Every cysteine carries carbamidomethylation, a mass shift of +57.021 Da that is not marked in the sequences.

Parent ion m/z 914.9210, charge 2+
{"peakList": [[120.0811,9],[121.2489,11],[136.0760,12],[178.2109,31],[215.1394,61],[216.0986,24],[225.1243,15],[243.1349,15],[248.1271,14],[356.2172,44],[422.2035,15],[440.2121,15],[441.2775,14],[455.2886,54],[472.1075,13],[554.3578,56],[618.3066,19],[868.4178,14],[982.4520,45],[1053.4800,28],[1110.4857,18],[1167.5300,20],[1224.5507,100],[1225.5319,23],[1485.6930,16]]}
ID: ELTNFGNANSYDNELK
Reliability: good, 90%
Close rivals: none
Chemical formula: C78H117N21O30
Error: -0.0 ppm
Share of listed intensity explained: 55%
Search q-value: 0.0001
Source protein: Centromere-associated protein E-like isoform X1 (LOC113505257, A0A7E5WSC0)
Species: Trichoplusia ni
Residues the ladder does not order: E1-L2, T3-F5, S10-Y11, D12-K16
Matched peaks:
120.0811	F immonium
136.0760	Y immonium
215.1394	a2
216.0986	int. TN
225.1243	b2-H2O
243.1349	b2
440.2121	b4-H2O
618.3066	y5
868.4178	y7
982.4520	y8
1053.4800	y9
1167.5300	y10
1224.5507	y11

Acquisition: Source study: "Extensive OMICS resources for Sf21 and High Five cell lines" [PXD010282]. The study's record names Spodoptera frugiperda and Trichoplusia ni. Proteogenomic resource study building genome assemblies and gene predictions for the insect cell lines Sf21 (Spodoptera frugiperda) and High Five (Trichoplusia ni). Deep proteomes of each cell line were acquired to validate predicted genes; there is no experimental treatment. Experimental condition: strain: High Five; material: cells; extract: tryptic peptides, high pH reversed-phase prefractionated; method: MaxQuant Andromeda peak list, HCD FTMS. Protease for the digest: trypsin. Where isotope peaks gave a fragment's charge, it was converted to its singly charged m/z.